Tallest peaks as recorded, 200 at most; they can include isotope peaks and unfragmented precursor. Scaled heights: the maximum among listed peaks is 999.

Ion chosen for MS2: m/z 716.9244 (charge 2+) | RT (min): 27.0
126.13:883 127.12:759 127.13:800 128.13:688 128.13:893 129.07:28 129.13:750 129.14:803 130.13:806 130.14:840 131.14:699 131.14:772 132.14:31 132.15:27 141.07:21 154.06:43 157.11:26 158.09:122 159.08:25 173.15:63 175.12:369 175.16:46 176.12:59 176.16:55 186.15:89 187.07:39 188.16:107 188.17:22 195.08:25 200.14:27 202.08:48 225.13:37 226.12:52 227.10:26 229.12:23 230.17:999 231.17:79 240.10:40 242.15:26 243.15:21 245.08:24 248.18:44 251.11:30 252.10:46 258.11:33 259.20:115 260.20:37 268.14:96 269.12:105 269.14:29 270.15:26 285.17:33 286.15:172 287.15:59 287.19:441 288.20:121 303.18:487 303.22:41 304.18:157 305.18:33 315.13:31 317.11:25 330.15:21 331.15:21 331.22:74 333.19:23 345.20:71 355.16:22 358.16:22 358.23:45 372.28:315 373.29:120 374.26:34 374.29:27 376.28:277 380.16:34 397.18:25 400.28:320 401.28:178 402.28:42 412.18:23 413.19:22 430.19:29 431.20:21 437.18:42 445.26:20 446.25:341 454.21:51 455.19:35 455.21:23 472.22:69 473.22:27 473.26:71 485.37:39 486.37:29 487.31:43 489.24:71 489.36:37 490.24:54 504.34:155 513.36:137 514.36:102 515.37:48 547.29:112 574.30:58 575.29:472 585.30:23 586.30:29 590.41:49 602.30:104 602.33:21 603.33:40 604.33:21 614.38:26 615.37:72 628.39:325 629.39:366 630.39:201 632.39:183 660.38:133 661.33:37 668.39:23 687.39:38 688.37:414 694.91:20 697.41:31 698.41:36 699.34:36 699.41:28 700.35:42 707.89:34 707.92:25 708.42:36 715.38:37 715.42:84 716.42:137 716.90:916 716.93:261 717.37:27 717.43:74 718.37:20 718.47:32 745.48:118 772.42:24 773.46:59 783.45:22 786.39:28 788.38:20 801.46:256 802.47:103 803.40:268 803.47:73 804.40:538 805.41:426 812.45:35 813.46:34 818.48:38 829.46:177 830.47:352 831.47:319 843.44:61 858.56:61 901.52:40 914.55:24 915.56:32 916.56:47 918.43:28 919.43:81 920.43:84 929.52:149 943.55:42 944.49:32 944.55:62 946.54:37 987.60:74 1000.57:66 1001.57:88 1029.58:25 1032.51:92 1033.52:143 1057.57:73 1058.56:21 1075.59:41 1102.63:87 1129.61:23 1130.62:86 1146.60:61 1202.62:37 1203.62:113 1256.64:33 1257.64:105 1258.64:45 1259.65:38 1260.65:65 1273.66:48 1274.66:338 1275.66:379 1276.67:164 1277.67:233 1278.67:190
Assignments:
376.28,y1
504.34,y2
632.39,y3
745.48,y4
858.56,y5
987.60,y6
1102.63,y7
331.22,b1
446.25,b2
575.29,b3
688.37,b4
801.46,b5
929.52,b6
1057.57,b7
487.31,y2-NH3
614.38,y3-H2O
615.37,y3-NH3
783.45,b5-H2O
303.22,a1
547.29,a3
660.38,a4
773.46,a5
901.52,a6
1029.58,a7
707.92,precursor-H2O++
708.42,precursor-NH3++
358.16,internal DEL
230.17,intact tag
126.13,tag reporter
127.12,tag reporter
127.13,tag reporter
128.13,tag reporter
128.13,tag reporter
129.13,tag reporter
129.14,tag reporter
130.13,tag reporter
130.14,tag reporter
131.14,tag reporter
131.14,tag reporter
132.14,tag reporter iso1
132.15,tag reporter iso1
231.17,intact tag iso1
Candidate: [TMT6plex]-TDELIQQK[TMT6plex] (99%)
PTMs: a TMT 6/10/11-plex tag on the N-terminus and a TMT 6/10/11-plex tag on K8; Theoretical neutral mass: 1431.8339 Da; Mass error: +0.2 ppm; Explained intensity: 48%; Backbone bonds with an ion: 7 of 7; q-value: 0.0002
Apparently also in the isolation window: [TMT6plex]-GIIDSNIGEQR, charge 2, m/z 715.89; its peaks: y1 175.12, y2 303.18, b2 400.28, y4 489.24, b3 513.36, y5 602.33, b4 628.39, b5 715.42, y7 803.40, b6 829.46, y8 918.43

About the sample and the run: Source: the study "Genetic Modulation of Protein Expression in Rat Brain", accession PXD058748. Derived from Rattus norvegicus. The sample: material: whole brain. Digestion of the proteins employed trypsin. Instrument and fragmentation method: Orbitrap Fusion, HCD.